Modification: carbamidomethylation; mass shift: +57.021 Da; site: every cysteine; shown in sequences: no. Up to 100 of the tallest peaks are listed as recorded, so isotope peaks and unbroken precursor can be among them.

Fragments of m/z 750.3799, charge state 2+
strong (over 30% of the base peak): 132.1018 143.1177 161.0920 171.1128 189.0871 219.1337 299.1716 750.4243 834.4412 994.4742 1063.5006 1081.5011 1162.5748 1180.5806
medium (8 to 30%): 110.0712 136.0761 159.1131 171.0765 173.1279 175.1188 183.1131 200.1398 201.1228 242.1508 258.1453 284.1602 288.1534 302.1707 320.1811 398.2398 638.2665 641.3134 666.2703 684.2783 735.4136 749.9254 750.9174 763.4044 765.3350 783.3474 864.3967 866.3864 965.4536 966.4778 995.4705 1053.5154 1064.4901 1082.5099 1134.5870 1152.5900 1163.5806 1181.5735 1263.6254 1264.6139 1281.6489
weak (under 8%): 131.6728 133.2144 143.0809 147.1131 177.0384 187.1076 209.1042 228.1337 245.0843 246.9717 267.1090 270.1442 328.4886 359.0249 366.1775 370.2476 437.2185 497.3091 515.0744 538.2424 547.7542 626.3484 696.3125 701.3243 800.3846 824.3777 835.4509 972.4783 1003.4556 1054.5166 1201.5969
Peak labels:
132.10,y1 +L
219.13,y2 +S
320.18,y3 +T
1003.46,y9
1201.60,y11 +VV
171.11,b2 +GL
299.17,b3 +Q
398.24,b4 +V
497.31,b5 +V
626.35,b6 +E
763.40,b7 +H
834.44,b8 +A
994.47,b9 +C
1081.50,b10 +S
1180.58,b11 +V
641.31,b12^2+ +T
201.12,y2-H2O
302.17,y3-H2O
1063.50,b10-H2O
1064.49,b10-NH3
1162.57,b11-H2O
1263.63,b12-H2O
143.12,a2
370.25,a4
735.41,a7
966.48,a9
1053.52,a10
159.11,int(SV-CO)
161.09,int(TS-CO)
171.08,int(TS-H2O)
187.11,int(SV)
189.09,int(TS)
200.14,int(QV-CO)
209.10,int(HA)
228.13,int(QV)
242.15,int(LQ)
267.11,int(EH)
270.14,int(SVT-H2O)
288.15,int(SVT)
366.18,int(VEH)
110.07,imm. H
835.45,b8 M+1
995.47,b9 M+1
1054.52,a10 M+1
1082.51,b10 M+1
1163.58,b11-H2O M+1
1181.57,b11 M+1
Interpretation: GLQVVEHACSVTSL
Certainty: 0.99
Alternative assignments: nothing close
Theoretical neutral mass: 1498.7450 Da
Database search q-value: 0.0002
Taxon: Homo sapiens
Precursor neutral mass: 1498.745 Da
Stretches of unproven order: G1-L2

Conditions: This sample is of Homo sapiens origin. Recorded for this sample: material: laser-microdissected kidney biopsy tissue (FFPE); clinical group: idiopathic nephrotic syndrome. The digest was prepared with trypsin. Instrument used: Orbitrap Exploris 480. Fragmentation used: HCD.